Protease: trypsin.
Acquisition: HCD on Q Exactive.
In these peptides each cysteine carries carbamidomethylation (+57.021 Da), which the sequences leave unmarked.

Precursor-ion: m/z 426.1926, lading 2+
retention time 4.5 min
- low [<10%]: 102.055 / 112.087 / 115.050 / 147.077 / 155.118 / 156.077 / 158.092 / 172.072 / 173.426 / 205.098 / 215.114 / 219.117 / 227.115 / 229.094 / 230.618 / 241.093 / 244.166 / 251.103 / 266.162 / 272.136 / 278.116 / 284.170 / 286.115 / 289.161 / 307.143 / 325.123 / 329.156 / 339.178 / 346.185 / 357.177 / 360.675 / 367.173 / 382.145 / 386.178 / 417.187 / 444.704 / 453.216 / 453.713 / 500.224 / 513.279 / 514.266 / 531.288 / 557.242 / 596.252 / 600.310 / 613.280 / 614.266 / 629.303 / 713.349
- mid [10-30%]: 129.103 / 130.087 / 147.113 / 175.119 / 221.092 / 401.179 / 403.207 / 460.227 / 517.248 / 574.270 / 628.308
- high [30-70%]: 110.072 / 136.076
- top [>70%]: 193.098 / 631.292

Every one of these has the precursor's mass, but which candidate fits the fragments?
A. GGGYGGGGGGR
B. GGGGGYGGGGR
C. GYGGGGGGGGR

Answer: C, GYGGGGGGGGR. Count of matched b and y ions: 9 for A, 8 for B and 11 for C.

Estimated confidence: 0.99
Peak annotations:
imm. R-NH3	112.09
internal GG	115.05
imm. Y	136.08
y1-NH3	158.09
internal GGG	172.07
y1	175.12
a2	193.10
y2-NH3	215.11
b2	221.09
internal GGGG	229.09
y6(2+)	230.62
y3-NH3	272.14
b3	278.12
y3	289.16
y4-NH3	329.16
y4	346.19
y5-NH3	386.18
y5	403.21
precursor-H2O(2+)	417.19
y6	460.23
y7-NH3	500.22
y7	517.25
y8-NH3	557.24
y8	574.27
y9-NH3	614.27
y9	631.29